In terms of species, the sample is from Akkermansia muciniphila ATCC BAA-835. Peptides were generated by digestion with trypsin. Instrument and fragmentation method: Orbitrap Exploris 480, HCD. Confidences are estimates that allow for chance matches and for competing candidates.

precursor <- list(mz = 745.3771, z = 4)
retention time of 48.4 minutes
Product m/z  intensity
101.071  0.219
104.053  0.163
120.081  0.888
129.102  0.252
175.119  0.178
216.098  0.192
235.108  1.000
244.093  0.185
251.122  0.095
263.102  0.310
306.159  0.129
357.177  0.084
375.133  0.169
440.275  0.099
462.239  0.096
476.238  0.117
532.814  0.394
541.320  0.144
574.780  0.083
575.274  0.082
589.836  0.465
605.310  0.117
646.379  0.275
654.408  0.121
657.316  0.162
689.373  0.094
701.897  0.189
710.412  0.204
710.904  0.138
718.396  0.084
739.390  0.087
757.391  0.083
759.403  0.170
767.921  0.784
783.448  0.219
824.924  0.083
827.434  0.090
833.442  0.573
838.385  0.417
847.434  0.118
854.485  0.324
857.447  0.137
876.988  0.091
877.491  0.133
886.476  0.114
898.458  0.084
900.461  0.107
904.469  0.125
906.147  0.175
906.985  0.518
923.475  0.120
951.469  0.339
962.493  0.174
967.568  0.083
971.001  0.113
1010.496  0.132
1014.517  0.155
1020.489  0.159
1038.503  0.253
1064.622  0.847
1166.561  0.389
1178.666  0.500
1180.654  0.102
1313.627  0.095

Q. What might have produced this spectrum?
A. DFFGRSQLSQFMDQINPLAELTHKR
Probability correct: 0.99
Close rivals: none close

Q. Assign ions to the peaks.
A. immonium Q = 101.071, immonium M = 104.053, immonium F = 120.081, y1 = 175.119, SQ internal = 216.098, a2 = 235.108, DQ internal = 244.093, b2 = 263.102, DQI internal = 357.177, MDQ internal = 375.133, y3 = 440.275, b8++ = 476.238, y9++ = 532.814, y4 = 541.320, b10-H2O++ = 574.780, b10-NH3++ = 575.274, y10++ = 589.836, y11++ = 646.379, y5 = 654.408, b11++ = 657.316, y12-NH3++ = 701.897, y12++ = 710.412, y13-NH3++ = 759.403, y13++ = 767.921, y6 = 783.448, y14-NH3++ = 824.924, y14++ = 833.442, b7 = 838.385, y7 = 854.485, y15-NH3++ = 898.458, y23+++ = 906.147, a8 = 923.475, b8 = 951.469, y16-NH3++ = 962.493, y8 = 967.568, y16++ = 971.001, y17++ = 1014.517, b9-H2O = 1020.489, b9 = 1038.503, y9 = 1064.622, b10 = 1166.561, y10 = 1178.666, b11 = 1313.627

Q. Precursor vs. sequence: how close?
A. Error -2.5 ppm vs. calculated m/z 745.3790.

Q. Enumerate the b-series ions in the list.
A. b2, b7, b8, b9, b10 and b11.